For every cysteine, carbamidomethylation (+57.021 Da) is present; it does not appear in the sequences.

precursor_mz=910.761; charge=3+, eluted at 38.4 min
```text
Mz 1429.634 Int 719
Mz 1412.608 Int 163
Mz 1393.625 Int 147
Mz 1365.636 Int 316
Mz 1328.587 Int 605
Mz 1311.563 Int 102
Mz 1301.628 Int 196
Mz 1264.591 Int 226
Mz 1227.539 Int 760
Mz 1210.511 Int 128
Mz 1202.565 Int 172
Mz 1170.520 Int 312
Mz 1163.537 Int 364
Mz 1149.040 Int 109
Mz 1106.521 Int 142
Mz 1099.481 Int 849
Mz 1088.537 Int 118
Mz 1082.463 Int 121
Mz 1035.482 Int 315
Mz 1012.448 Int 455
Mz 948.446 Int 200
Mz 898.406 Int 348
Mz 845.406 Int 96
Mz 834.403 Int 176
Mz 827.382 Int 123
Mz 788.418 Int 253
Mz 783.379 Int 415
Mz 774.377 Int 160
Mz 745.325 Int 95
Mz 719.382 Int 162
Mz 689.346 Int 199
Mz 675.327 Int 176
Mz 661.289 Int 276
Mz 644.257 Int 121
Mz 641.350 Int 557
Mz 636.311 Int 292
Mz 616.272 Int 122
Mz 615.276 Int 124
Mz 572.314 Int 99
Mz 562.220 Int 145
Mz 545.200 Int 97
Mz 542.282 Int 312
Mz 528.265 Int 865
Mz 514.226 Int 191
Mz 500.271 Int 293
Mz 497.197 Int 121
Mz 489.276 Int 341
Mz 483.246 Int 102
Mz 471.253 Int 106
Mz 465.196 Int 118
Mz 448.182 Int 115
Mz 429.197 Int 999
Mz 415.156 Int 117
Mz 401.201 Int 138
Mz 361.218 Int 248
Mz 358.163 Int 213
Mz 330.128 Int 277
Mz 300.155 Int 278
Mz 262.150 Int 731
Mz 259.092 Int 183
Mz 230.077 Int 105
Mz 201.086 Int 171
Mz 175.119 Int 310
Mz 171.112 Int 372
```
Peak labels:
171.112  b2
175.119  y1
201.086  int. AE
230.077  int. DN
259.092  int. EE
262.150  y2
300.155  b3
330.128  int. AEE
358.163  int. EEV
361.218  y3
401.201  a4
415.156  int. GQDN
429.197  b4
448.182  int. FGQD
489.276  y4
500.271  a5
528.265  b5
572.314  y5-CH4SO
636.311  y5
641.350  b6
719.382  y6-CH4SO
783.379  y6
788.418  b7
834.403  y7-CH4SO
898.406  y7
948.446  y8-CH4SO
1012.448  y8
1035.482  y9-CH4SO
1082.463  y9-NH3
1099.481  y9
1106.521  y10-CH4SO
1163.537  y11-CH4SO
1170.520  y10
1202.565  b11
1210.511  y11-NH3
1227.539  y11
1264.591  y12-CH4SO
1301.628  b12
1311.563  y12-NH3
1328.587  y12
1365.636  precursor²⁺
1412.608  y13-NH3
1429.634  y13
Top hit: VAEEVIFGQDNVTTGASNDFM[Oxidation]QVSR
Estimated confidence: 0.99
Alternatives: none
Mods: oxidation on M21
Theoretical neutral mass: 2729.2603 Da
Backbone bonds with an ion: 20 of 24
Observed mass: 2729.261 Da

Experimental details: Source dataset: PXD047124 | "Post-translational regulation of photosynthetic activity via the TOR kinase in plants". Sample source (organism): Nicotiana benthamiana. Sample conditions: material: leaf; treatment: biotin labelling; time: 30 min; extract: streptavidin enrichment of biotinylated proteins. Cleavage enzyme: trypsin. Peptides were fragmented with HCD and the spectra were recorded on Q Exactive.